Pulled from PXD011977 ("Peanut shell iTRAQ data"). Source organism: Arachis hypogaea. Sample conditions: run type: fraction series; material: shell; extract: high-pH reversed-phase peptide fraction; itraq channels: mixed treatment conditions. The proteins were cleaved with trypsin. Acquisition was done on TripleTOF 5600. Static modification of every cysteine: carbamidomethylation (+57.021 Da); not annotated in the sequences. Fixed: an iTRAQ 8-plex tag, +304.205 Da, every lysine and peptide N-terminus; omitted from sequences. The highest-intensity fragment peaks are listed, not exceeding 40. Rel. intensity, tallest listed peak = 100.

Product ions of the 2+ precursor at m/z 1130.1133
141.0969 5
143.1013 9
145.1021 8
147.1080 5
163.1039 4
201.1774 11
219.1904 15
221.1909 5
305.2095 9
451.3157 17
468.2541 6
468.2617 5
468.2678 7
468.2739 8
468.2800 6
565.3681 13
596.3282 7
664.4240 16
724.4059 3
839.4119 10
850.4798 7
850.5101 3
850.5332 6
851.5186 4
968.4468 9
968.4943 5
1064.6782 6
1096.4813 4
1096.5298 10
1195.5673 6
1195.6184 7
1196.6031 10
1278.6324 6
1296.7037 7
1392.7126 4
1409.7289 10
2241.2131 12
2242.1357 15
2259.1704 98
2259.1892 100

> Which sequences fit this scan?
YQQDEQVTLWVNK
Certainty: near certain

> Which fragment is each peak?
whole tag (305.2095), y1 (451.3157), b1 (468.2739), y2 (565.3681), b2 (596.3282), y3 (664.4240), b3 (724.4059), b4 (839.4119), y4 (850.5101), b5 (968.4468), b6 (1096.5298), b7 (1195.5673), b8-H2O (1278.6324), b9-NH3 (1392.7126), b9 (1409.7289)

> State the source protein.
Transmembrane 9 superfamily member (Ahy_A03g010695, A0A445DN75), residues 53 to 65; the same sequence is also encoded elsewhere (other genes: 1).

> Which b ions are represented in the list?
b1, b2, b3, b4, b5, b6, b7 and b9.

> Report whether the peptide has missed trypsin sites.
None present.

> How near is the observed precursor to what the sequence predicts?
The computed m/z is 1130.1151; the error is therefore -1.6 ppm.